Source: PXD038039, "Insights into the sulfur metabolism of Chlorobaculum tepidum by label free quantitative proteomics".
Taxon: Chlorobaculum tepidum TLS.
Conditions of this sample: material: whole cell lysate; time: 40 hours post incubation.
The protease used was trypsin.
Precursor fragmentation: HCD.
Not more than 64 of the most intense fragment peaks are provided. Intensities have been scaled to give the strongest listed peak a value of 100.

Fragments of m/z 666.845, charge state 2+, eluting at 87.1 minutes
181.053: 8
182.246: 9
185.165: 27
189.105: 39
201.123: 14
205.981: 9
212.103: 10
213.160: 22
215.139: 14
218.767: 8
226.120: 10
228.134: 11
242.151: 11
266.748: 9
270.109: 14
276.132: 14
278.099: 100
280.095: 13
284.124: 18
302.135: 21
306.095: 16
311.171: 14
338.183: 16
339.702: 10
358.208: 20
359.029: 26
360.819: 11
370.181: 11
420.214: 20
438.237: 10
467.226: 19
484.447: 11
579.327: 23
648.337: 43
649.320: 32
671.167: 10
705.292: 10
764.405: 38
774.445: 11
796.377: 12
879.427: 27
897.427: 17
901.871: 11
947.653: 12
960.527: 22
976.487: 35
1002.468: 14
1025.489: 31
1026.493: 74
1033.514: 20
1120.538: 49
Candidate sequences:
  VLSGPDGQGTVFR (prob. 0.90)
Monoisotopic mass: 1331.6834 Da; Matched intensity: 24%; Bond coverage: 6 of 12; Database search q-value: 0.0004; From protein: histidine kinase (CT0195, Q8KFX5); Position in protein: 423-435; Species: Chlorobaculum tepidum; Neutral mass: 1331.675 Da
Explained peaks:
  579.327 y5
  764.405 y7
  879.427 y8
  976.487 y9
  1033.514 y10
  1120.538 y11
  213.160 b2
  185.165 a2
  270.109 internal-GPD